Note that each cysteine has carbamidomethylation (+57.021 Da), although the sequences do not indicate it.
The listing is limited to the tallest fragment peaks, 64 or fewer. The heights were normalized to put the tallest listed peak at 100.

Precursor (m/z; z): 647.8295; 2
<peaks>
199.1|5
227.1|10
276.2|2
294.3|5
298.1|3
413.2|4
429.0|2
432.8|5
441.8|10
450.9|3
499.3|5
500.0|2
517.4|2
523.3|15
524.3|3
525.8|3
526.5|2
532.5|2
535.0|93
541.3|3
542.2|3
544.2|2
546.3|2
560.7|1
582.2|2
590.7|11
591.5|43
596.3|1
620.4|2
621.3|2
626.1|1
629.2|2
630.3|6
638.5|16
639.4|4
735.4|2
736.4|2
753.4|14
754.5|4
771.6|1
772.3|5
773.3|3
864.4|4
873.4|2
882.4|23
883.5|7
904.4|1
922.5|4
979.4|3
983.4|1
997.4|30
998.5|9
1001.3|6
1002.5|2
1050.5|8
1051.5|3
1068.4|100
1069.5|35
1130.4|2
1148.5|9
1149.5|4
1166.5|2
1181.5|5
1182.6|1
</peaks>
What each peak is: 523.3 (y4), 753.4 (y6), 882.4 (y7), 441.8 (y7^2), 997.4 (y8), 499.3 (y8^2), 1068.4 (y9), 535.0 (y9^2), 1181.5 (y10), 591.5 (y10^2), 227.1 (b2), 298.1 (b3), 413.2 (b4), 542.2 (b5), 772.3 (b7), 873.4 (b8), 1148.5 (b10), 736.4 (y6-NH3), 864.4 (y7-H2O), 979.4 (y8-H2O), 1050.5 (y9-H2O), 1130.4 (b10-H2O), 199.1 (a2), 629.2 (a6), 754.5 (y6 13C), 773.3 (b7 13C), 883.5 (y7 13C), 998.5 (y8 13C), 1069.5 (y9 13C), 1149.5 (b10 13C), 1182.6 (y10 13C)
Best candidate: ILADEDDTKFK, high, 99%
Chemical formula: C57H91N13O21; Monoisotopic mass: 1293.6452 Da; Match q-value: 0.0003; Precursor neutral mass: 1293.644 Da

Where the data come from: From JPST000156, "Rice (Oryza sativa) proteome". Organism of origin: Oryza sativa. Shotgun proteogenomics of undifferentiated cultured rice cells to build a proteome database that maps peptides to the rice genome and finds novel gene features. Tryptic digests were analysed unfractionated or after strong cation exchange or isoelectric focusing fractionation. Conditions of this sample: material: undifferentiated cultured cells; extract: tryptic digest. Enzyme used for proteolysis: trypsin. MS used: LTQ Orbitrap. Fragment tolerance: 0.5 m/z.